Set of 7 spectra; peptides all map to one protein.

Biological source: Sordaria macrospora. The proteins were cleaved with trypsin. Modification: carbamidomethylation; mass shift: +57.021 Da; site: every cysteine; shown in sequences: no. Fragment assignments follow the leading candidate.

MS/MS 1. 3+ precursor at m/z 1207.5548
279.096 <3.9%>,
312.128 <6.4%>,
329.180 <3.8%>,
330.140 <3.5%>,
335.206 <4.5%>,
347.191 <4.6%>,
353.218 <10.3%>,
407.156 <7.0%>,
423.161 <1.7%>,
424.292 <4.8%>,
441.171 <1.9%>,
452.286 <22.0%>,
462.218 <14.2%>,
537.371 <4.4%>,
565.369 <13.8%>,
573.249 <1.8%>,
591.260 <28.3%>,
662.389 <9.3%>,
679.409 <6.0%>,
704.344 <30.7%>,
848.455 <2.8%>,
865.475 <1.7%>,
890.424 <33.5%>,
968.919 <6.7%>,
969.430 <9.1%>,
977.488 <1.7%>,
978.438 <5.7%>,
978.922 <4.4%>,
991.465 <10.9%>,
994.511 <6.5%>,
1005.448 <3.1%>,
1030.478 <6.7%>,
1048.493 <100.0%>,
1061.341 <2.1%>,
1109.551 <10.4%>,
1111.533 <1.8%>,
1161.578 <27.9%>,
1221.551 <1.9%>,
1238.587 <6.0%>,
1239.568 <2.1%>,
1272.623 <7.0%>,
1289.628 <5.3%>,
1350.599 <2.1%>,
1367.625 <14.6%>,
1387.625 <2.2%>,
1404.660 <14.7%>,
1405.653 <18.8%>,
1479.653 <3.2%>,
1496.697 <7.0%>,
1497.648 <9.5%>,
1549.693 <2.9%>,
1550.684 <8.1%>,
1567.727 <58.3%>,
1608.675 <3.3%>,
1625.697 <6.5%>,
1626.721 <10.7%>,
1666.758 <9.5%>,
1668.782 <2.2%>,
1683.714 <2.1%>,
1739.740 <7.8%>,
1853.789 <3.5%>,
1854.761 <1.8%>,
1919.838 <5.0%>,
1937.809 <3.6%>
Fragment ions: 279.10 int. YD, 329.18 y3-H2O, 330.14 int. GGNT, 335.21 b3-H2O, 347.19 y3, 353.22 b3, 407.16 int. YDQ, 424.29 a4, 452.29 b4, 462.22 y4, 537.37 a5, 565.37 b5, 573.25 y5-H2O, 591.26 y5, 662.39 b6-NH3, 679.41 b6, 704.34 y6, 848.46 b8-NH3, 865.48 b8, 890.42 y7, 968.92 b18-H2O²⁺, 977.49 b9-NH3, 991.47 y8, 994.51 b9, 1030.48 y9-H2O, 1048.49 y9, 1109.55 b10, 1161.58 y10, 1221.55 b11-NH3, 1238.59 b11, 1272.62 y11-NH3, 1289.63 y11, 1350.60 b12-NH3, 1367.63 b12, 1387.63 y12-NH3, 1404.66 y12, 1405.65 y12 iso1, 1479.65 b13-NH3, 1549.69 y13-H2O, 1550.68 y13-NH3, 1567.73 y13, 1608.68 b14-NH3, 1625.70 b14, 1739.74 b16, 1853.79 b17, 1937.81 b18-NH3
ID: [Gln->pyro-Glu]-QKLVLNGEEDEEEEGGNTVYDQLGTWIEDEAK (prob. 99%)

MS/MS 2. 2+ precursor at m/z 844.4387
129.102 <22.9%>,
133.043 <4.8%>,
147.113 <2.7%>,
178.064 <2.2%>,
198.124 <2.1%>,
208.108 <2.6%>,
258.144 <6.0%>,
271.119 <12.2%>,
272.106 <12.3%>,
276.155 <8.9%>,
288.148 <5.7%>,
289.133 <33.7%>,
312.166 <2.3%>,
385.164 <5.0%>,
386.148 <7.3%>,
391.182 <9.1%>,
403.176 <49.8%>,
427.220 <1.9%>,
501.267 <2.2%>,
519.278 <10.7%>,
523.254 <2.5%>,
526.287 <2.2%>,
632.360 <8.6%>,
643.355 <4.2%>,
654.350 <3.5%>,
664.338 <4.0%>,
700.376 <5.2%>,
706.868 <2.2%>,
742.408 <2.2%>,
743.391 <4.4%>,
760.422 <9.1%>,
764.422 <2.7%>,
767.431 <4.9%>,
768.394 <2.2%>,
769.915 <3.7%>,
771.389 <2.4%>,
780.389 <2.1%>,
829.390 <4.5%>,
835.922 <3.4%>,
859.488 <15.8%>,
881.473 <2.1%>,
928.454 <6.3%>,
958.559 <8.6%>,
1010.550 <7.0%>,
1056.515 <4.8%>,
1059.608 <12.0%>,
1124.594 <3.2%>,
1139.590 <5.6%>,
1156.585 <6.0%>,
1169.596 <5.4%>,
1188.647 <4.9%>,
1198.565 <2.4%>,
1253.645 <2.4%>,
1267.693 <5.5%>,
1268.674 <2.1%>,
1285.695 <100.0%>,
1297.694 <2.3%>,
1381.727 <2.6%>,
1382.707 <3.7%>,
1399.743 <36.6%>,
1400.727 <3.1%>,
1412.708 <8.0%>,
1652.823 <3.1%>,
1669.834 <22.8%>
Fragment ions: 129.10 y1-H2O, 133.04 a1, 147.11 y1, 258.14 y2-H2O, 271.12 b2-H2O, 272.11 b2-NH3, 276.16 y2, 289.13 b2, 385.16 b3-H2O, 386.15 b3-NH3, 391.18 y3, 403.18 b3, 427.22 int. PETV, 501.27 y4-H2O, 519.28 y4, 526.29 int. PETVV, 632.36 y5, 643.36 y11²⁺, 654.35 int. PETVVQ, 700.38 y12²⁺, 706.87 b12²⁺, 742.41 y6-H2O, 743.39 y6-NH3, 760.42 y6, 764.42 y13²⁺, 771.39 b13²⁺, 829.39 b7, 835.92 precursor-NH3²⁺, 859.49 y7, 928.45 b8, 958.56 y8, 1056.52 b9, 1059.61 y9, 1169.60 b10, 1188.65 y10, 1267.69 y11-H2O, 1268.67 y11-NH3, 1285.70 y11, 1297.69 b11, 1381.73 y12-H2O, 1382.71 y12-NH3, 1399.74 y12, 1412.71 b12
ID: CKNPETVVQIKDEK (prob. 99%)

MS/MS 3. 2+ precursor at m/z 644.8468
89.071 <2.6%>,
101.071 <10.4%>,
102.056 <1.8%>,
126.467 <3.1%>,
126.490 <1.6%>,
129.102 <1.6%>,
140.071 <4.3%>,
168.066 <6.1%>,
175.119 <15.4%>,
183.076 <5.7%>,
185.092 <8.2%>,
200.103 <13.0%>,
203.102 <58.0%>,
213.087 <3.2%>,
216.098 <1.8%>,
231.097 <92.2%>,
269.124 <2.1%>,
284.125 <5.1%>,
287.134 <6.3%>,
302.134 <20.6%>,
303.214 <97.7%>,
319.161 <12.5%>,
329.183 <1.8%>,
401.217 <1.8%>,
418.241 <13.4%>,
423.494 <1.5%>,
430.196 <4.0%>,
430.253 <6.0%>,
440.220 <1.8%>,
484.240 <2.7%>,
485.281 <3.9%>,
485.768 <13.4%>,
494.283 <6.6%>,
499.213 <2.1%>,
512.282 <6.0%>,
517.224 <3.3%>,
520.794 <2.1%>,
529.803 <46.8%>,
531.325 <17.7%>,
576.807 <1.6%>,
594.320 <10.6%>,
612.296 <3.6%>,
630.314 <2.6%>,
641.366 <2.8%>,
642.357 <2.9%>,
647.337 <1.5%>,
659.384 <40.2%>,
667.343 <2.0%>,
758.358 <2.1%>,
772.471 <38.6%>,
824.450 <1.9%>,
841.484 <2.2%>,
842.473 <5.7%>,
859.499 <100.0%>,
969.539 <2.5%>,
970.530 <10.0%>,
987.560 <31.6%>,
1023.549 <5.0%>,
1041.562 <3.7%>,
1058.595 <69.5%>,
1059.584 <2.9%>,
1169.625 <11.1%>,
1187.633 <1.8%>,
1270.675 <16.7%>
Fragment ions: 101.07 imm. Q, 102.06 imm. E, 175.12 y1, 200.10 int. AQ, 203.10 a2, 213.09 b2-H2O, 216.10 int. QS, 231.10 b2, 269.12 int. AQS-H2O, 284.13 b3-H2O, 287.13 int. AQS, 302.13 b3, 303.21 y2, 329.18 int. QSL, 401.22 y3-NH3, 418.24 y3, 430.20 b4, 430.25 y7²⁺, 485.28 y8-H2O²⁺, 485.77 y8-NH3²⁺, 494.28 y8²⁺, 499.21 b5-H2O, 517.22 b5, 520.79 y9-H2O²⁺, 529.80 y9²⁺, 531.33 y4, 594.32 y10²⁺, 612.30 b6-H2O, 630.31 b6, 642.36 y5-NH3, 659.38 y5, 772.47 y6, 841.48 y7-H2O, 842.47 y7-NH3, 859.50 y7, 969.54 y8-H2O, 970.53 y8-NH3, 987.56 y8, 1041.56 y9-NH3, 1058.60 y9, 1169.63 y10-H2O, 1187.63 y10
ID: TEAQSLQLDKR (prob. 99%)

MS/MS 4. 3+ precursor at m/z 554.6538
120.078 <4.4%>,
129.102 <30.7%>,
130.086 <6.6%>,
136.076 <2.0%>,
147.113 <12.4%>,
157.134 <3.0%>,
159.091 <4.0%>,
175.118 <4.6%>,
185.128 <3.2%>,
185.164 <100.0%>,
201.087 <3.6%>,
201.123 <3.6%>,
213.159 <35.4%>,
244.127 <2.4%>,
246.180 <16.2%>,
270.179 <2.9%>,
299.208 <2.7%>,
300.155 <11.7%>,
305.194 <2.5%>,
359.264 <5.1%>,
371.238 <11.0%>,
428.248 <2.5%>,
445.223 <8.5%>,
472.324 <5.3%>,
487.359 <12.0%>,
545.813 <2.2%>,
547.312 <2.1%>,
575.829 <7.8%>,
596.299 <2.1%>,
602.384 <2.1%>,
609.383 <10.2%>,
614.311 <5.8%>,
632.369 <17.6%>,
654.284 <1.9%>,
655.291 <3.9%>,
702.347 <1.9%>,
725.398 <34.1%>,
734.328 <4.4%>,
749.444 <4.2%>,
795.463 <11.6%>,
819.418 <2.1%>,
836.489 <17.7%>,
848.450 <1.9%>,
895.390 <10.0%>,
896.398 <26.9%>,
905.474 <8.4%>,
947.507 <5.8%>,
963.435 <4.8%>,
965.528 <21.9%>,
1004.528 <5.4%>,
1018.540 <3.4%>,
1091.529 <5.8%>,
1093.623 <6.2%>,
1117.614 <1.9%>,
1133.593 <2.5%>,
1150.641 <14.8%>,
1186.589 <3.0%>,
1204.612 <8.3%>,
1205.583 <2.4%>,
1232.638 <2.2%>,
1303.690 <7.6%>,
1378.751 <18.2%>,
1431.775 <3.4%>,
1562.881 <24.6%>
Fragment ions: 120.08 imm. F, 129.10 y1-H2O, 130.09 y1-NH3, 147.11 y1, 157.13 int. LA-CO, 185.13 int. LA, 185.16 a2, 213.16 b2, 244.13 int. DK, 246.18 y2, 299.21 int. LGK, 300.16 int. LAD, 359.26 y3, 428.25 int. LGKE, 487.36 y4, 547.31 y9²⁺, 575.83 y10²⁺, 602.38 y5, 632.37 y11²⁺, 725.40 y13²⁺, 749.44 y6, 836.49 y7, 947.51 y8-H2O, 965.53 y8, 1093.62 y9, 1150.64 y10, 1303.69 b12, 1378.75 y12, 1431.78 y13-H2O, 1562.88 y14
ID: VLADLGKESFDKIVK (prob. 99%)

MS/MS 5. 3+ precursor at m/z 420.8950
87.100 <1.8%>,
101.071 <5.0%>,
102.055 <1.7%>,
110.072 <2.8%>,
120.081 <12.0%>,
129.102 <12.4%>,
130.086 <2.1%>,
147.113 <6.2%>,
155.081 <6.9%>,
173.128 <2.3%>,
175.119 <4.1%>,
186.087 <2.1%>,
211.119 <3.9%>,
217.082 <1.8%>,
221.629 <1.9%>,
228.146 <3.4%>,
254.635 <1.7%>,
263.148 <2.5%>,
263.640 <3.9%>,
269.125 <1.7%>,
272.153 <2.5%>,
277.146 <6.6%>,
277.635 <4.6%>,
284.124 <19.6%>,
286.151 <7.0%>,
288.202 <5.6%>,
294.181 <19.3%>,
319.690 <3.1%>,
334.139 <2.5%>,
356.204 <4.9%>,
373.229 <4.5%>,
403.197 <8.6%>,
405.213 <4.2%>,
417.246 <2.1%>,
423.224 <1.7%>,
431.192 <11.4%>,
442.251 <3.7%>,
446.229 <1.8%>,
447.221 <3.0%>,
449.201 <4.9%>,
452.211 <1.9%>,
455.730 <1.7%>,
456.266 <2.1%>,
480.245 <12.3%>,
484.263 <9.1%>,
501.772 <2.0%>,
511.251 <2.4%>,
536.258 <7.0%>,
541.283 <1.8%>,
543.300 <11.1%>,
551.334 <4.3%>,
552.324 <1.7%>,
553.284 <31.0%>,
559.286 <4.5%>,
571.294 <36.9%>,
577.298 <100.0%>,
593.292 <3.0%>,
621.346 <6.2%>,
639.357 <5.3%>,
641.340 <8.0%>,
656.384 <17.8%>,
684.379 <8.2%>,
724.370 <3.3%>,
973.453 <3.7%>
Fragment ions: 101.07 imm. Q, 102.06 imm. E, 120.08 imm. F, 129.10 y1-H2O, 130.09 y1-NH3, 147.11 y1, 155.08 int. PG, 211.12 b2-NH3, 228.15 b2, 277.15 b5-H2O²⁺, 277.64 b5-NH3²⁺, 284.12 int. PGE, 286.15 b5²⁺, 294.18 y2, 334.14 int. GEF, 356.20 b3, 405.21 y3-H2O, 423.22 y3, 431.19 int. PGEF, 456.27 a4, 480.25 y4, 484.26 b4, 543.30 a5, 553.28 b5-H2O, 559.29 y5-H2O, 571.29 b5, 577.30 y5, 656.38 a6, 684.38 b6
ID: ARQQSLPGEFK (prob. 99%)
Looks chimeric with: TKSEFLANM[Oxidation]SHEIR (4+), giving 175.12 y1, 288.20 y2, 417.25 y3, 593.29 b5, 641.34 y5, 973.45 y8

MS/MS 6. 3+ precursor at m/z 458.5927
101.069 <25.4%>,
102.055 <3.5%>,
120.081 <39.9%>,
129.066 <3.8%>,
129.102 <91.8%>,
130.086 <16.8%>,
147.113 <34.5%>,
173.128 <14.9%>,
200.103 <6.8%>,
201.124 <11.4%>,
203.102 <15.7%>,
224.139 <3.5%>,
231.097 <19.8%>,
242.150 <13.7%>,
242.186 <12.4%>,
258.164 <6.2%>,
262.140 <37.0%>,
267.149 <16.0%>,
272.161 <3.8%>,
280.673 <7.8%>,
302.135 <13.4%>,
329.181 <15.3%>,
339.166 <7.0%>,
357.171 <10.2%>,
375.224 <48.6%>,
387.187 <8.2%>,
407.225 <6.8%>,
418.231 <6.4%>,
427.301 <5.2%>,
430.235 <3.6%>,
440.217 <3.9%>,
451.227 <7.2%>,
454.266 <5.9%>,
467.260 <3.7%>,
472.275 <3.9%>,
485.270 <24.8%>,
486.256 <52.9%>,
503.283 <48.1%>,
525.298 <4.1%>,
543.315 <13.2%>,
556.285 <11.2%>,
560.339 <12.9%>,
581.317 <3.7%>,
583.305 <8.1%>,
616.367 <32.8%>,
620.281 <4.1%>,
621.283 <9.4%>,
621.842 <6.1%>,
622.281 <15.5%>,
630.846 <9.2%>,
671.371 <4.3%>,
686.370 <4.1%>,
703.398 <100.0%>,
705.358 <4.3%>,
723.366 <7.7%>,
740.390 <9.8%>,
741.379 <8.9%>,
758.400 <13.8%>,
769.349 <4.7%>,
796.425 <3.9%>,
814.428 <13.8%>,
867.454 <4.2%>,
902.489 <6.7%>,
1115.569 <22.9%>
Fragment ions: 102.06 imm. E, 129.10 y1-H2O, 130.09 y1-NH3, 147.11 y1, 173.13 int. SL-CO, 200.10 int. AQ, 201.12 int. SL, 203.10 int. TE-CO, 231.10 int. TE, 242.15 int. LQ, 242.19 b2, 262.14 y2, 272.16 b5²⁺, 302.14 int. TEA, 329.18 int. QSL, 375.22 y3, 407.23 y7-H2O²⁺, 454.27 b4-H2O, 472.28 b4, 485.27 y4-H2O, 486.26 y4-NH3, 503.28 y4, 525.30 b5-H2O, 543.32 b5, 616.37 y5, 621.84 y11-H2O²⁺, 630.85 y11²⁺, 671.37 b6, 686.37 y6-NH3, 703.40 y6, 740.39 b7-H2O, 741.38 b7-NH3, 758.40 b7, 814.43 y7-NH3, 902.49 y8, 1115.57 y10-NH3
ID: IKTEAQSLQLDK (prob. 99%)

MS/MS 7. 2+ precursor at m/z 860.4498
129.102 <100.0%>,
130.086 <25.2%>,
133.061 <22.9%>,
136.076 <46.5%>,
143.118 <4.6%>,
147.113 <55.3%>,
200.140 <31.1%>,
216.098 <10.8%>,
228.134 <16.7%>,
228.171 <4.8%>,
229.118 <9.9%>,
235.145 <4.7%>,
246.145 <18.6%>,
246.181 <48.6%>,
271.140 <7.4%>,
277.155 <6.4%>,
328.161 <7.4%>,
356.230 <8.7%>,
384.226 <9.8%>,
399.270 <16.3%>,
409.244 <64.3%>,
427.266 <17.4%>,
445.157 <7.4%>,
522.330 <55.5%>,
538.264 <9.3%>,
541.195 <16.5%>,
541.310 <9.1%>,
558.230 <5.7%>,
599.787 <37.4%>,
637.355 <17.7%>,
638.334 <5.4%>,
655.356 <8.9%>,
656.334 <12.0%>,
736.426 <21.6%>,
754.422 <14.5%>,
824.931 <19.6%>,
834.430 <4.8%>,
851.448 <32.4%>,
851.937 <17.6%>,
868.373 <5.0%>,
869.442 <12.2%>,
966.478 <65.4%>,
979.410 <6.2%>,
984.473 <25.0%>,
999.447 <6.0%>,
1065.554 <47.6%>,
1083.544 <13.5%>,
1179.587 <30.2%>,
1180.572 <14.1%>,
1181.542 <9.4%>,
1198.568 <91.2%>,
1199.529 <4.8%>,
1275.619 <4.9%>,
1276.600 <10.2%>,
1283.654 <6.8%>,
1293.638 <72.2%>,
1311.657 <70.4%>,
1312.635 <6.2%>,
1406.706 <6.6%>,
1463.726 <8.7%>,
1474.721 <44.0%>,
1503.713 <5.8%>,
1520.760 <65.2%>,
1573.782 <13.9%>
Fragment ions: 129.10 y1-H2O, 130.09 y1-NH3, 136.08 imm. Y, 147.11 y1, 200.14 b2, 228.13 int. IN, 228.17 y2-H2O, 229.12 int. DI, 246.18 y2, 277.16 int. IY, 328.16 int. NNV, 356.23 int. KGGI, 399.27 a5, 409.24 y3, 427.27 b5, 445.16 int. DDVD, 522.33 y4, 541.31 b6, 599.79 b12²⁺, 637.36 y5, 638.33 b7-NH3, 655.36 b7, 656.33 b13²⁺, 736.43 y6, 754.42 b8, 824.93 y15²⁺, 834.43 y7-NH3, 851.45 y7, 851.94 precursor-NH3²⁺, 869.44 b9, 966.48 y8, 984.47 b10, 1065.55 y9, 1083.54 b11, 1179.59 y10, 1180.57 b12-H2O, 1181.54 b12-NH3, 1198.57 b12, 1275.62 y11-H2O, 1276.60 y11-NH3, 1283.65 a13, 1293.64 y11, 1311.66 b13, 1406.71 y12, 1463.73 y13, 1474.72 b14, 1520.76 y14, 1573.78 b15
ID: AKGGINNVDDVDIYVK (prob. 99%)

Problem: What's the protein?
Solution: W2 domain-containing protein (SMACR_06459, A0A8S8ZMJ6).

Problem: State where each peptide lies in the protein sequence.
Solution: CKNPETVVQIKDEK (104-117), IKTEAQSLQLDK (203-214), TEAQSLQLDKR (205-215), ARQQSLPGEFK (234-244), QKLVLNGEEDEEEEGGNTVYDQLGTWIEDEAK (245-276), AKGGINNVDDVDIYVK (277-292), VLADLGKESFDKIVK (348-362).

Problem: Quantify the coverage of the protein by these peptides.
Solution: The covered part amounts to 101 of 426 residues (24%).